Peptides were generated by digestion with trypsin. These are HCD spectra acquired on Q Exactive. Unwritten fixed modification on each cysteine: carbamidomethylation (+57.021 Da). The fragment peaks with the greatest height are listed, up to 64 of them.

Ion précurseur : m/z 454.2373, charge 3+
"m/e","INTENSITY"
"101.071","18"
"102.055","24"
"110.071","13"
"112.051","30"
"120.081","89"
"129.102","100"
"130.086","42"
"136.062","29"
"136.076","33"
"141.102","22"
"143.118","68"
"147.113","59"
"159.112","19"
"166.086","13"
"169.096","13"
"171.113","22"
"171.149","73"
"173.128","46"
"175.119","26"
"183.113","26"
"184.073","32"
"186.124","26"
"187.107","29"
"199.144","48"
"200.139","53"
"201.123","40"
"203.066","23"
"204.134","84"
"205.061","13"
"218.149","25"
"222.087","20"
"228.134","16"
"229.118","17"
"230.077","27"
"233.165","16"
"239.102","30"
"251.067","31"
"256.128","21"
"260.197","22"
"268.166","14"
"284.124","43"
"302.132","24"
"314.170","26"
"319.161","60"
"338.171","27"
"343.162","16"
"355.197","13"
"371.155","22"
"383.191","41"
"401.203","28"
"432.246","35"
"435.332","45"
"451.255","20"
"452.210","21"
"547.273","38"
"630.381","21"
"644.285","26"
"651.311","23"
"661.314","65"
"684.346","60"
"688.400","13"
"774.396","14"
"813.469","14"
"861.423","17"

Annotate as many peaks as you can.
147.11  y1 +K
204.13  y2 +G
319.16  y3 +D
432.25  y4 +L
547.27  y5 +D
661.31  y6 +N
774.40  y7 +L
861.42  y8 +S
199.14  b2 +VV
314.17  b3 +D
401.20  b4 +S
129.10  y1-18
130.09  y1-17
186.12  y2-18
187.11  y2-17
302.13  y3-17
644.29  y6-17
383.19  b4-18
171.15  a2
343.16  internal-LND

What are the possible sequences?
VVDSVSLNDLDGK (very strong, 99%)

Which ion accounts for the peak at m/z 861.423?
The peak at m/z 861.423 comes from y8, that is, the last 8 residues (SLNDLDGK), charge 1+.